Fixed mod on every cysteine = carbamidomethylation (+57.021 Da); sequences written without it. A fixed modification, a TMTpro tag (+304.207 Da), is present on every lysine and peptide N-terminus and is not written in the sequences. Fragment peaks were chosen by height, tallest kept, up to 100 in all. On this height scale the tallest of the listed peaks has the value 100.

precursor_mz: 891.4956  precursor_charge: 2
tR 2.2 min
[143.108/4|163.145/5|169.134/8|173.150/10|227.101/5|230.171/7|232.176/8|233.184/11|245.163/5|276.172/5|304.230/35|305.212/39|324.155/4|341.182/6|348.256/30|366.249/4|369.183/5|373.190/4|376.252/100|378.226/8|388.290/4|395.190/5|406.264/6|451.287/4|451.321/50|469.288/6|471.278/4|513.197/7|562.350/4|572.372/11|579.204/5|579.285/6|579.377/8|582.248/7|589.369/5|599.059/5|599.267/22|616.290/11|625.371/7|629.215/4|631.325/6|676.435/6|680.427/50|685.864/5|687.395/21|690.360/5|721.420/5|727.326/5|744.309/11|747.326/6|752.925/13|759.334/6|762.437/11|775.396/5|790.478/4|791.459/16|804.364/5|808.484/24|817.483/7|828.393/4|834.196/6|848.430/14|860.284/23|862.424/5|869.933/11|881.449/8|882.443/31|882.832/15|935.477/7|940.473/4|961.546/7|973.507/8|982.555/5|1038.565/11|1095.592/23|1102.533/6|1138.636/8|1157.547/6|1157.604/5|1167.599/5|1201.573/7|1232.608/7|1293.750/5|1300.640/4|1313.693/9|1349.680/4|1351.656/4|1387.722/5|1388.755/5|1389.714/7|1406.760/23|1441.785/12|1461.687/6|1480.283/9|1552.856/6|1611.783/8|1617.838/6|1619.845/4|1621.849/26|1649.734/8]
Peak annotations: whole tag (305.21), a1 (348.26), b1 (376.25), y1 (451.32), y2-NH3 (562.35), b3 (572.37), y2 (579.38), internal PVN[Deamidated]GTE (599.27), y3 (680.43), b4 (687.40), y4-H2O (790.48), y4-NH3 (791.46), y4 (808.48), y6 (1038.57), y7 (1095.59), y10-H2O (1388.76), y10-NH3 (1389.71), y10 (1406.76)
Best candidate: APVN[Deamidated]GTEQTQK (firm, 99%)
PTMs: deamidation on N4
Molecular formula: C64[13C]14H130N16[15N]4O26
Calculated mass: 1780.9816 Da
Mass error: -2.8 ppm
Matched intensity: 42%
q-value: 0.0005
From protein: Tight junction protein 1 (TJP1, Q07157)
Position in protein: 1508-1518
Organism: Homo sapiens
Neutral mass: 1780.977 Da
Order not shown by the fragments: P2-V3, T6-E7

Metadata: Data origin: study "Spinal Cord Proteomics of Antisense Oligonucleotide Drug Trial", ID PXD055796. Sample origin: Homo sapiens. Experimental condition: run type: fraction series; material: spinal cord tissue; extract: high-pH reversed-phase peptide fraction; fraction: 62. Digest: trypsin. Spectra from Orbitrap Astral, fragmentation method HCD.